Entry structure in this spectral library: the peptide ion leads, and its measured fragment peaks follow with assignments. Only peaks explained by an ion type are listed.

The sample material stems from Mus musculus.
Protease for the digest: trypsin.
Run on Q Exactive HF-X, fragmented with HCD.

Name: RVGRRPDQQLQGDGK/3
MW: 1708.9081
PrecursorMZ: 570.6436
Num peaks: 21
129.102 37 y1-H2O
147.112 15 y1
186.123 13 y2-H2O
204.134 100 y2
376.186 14 y4
410.730 25 b7-NH3(2+)
419.243 97 b7(2+)
538.787 11 b9-NH3(2+)
547.305 13 b9(2+)
564.640 62 prec-H2O(3+)
603.843 11 b10(2+)
659.358 11 b11-NH3(2+)
667.873 13 b11(2+)
696.381 12 b12(2+)
696.883 12 b12(2+) 13C
745.386 58 y7
753.898 48 b13(2+)
773.894 20 b14-NH3(2+)
782.407 24 b14(2+)
856.412 18 y8-NH3
873.435 25 y8
Estimated confidence: 0.99

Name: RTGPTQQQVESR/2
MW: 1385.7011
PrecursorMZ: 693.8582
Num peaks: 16
112.087 4 imm. R-NH3
157.108 8 y1-H2O
158.092 5 y1-NH3
175.119 22 y1
245.124 8 y2-NH3
262.151 58 y2
449.231 5 b8(2+)
684.855 26 prec-H2O(2+)
685.346 100 prec-NH3(2+)
769.395 5 b7
897.449 4 b8
996.524 8 b9
1108.529 4 b10-NH3
1125.566 31 b10
1129.556 6 y10
1230.608 7 y11
Estimated confidence: 0.99

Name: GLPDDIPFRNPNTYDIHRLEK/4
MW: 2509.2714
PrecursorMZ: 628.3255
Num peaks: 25
328.113 99 internal PDD
341.703 9 y5(2+)
389.239 8 y3
398.245 36 y6(2+)
441.198 29 internal LPDD
545.340 9 y4
585.799 59 y19(4+)
586.048 67 y19(4+) 13C
633.998 67 y15(3+)
671.691 15 y16(3+)
682.402 24 y5
693.356 8 y11(2+)
710.036 15 y17(3+)
748.378 39 y18(3+)
780.728 28 y19(3+)
795.487 19 y6
910.516 25 y7
941.496 13 y15-H2O(2+)
941.982 26 y15-NH3(2+)
950.494 100 y15(2+)
1007.035 12 y16(2+)
1064.556 11 y17(2+)
1073.570 14 y8
1122.066 12 y18(2+)
1174.617 8 y9
Estimated confidence: 0.99

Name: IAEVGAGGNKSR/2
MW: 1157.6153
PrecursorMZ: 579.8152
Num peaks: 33
84.081 4 imm. K-NH3
86.097 27 imm. L/I
102.055 3 imm. E
112.087 4 imm. R-NH3
157.109 6 y1-H2O
157.134 27 a2
173.093 3 internal AE-CO
175.120 12 y1
185.129 60 b2
201.087 14 internal AE
201.123 12 internal EV-CO
211.108 3 internal EV-H2O
229.118 5 internal EV
262.152 6 y2
286.177 3 a3
300.155 5 internal AEV
309.670 3 y6(2+)
314.171 61 b3
357.177 4 internal AEVG
373.701 16 y8(2+)
385.246 7 a4
413.239 6 b4
423.233 30 y9(2+)
478.750 17 y10-H2O(2+)
487.755 20 y10(2+)
523.274 28 y11(2+)
561.309 7 y5
618.333 29 y6
689.369 21 y7
746.391 100 y8
845.460 27 y9
974.496 14 y10
1045.533 7 y11
Estimated confidence: 0.99